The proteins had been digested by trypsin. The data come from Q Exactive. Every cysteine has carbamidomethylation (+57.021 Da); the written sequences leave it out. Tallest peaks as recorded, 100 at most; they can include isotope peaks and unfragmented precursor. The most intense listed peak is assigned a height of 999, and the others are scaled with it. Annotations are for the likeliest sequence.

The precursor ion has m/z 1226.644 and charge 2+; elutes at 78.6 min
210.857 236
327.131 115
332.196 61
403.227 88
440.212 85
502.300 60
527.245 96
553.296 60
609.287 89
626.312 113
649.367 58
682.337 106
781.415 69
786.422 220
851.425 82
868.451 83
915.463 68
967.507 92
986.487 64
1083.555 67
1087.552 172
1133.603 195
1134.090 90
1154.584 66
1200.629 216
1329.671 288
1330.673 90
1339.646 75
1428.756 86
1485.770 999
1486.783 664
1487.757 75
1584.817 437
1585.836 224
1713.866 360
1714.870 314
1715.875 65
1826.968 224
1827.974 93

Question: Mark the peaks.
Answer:
y3	332.20
y4	403.23
y5	502.30
y6	649.37
y7	786.42
y8	915.46
y9	986.49
y10	1087.55
y11	1200.63
y12	1329.67
y13	1428.76
y14	1485.77
y15	1584.82
y16	1713.87
y17	1826.97
y21++	1133.60
b6	626.31
b8	868.45
b9	967.51
b6-NH3	609.29
b8-NH3	851.43
internal-PDN	327.13
internal-PDNL	440.21
internal-PDNLL	553.30
internal-PDNLLE	682.34
y12 isotope	1330.67
y14 isotope	1486.78
y16 isotope	1714.87
y16 2nd isotope	1715.88
y17 isotope	1827.97

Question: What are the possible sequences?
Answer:
* VSPDNLLEVGVEITAEHFVAGQK	high, 99%